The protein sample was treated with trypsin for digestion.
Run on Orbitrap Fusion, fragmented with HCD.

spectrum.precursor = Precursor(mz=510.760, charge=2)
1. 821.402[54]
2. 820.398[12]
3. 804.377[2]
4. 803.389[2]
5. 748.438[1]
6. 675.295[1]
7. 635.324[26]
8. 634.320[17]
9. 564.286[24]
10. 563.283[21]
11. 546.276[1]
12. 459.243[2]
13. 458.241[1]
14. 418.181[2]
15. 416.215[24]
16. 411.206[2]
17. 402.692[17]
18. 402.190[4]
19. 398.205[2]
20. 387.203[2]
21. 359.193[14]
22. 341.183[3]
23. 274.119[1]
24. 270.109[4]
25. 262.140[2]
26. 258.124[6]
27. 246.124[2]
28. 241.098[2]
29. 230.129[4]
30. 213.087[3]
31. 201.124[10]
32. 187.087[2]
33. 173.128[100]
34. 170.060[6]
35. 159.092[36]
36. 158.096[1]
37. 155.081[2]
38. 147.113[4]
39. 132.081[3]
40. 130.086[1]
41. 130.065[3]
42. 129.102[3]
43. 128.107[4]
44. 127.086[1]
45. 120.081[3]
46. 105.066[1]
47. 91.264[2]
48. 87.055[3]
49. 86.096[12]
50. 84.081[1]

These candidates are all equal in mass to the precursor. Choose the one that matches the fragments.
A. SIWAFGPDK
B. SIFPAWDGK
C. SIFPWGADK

Option A. A count of matched b and y ions gives 10 for A, 3 for B and 4 for C.

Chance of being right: 0.99
Peak identities: 173.128 a2, 159.092 imm W, 416.215 y4, 563.283 y5, 634.320 y6, 359.193 y3, 820.398 y7, 86.096 imm L/I, 201.124 b2, 258.124 internal WA, 402.190 y7-NH3 2+, 230.129 internal WA-CO, 147.113 y1, 270.109 internal GPD, 120.081 imm F, 129.102 y1-H2O, 341.183 y3-H2O, 213.087 internal PD, 262.140 y2, 387.203 b3, 398.205 y4-H2O, 155.081 internal GP, 127.086 internal GP-CO, 458.241 b4, 84.081 imm K-NH3, 130.086 y1-NH3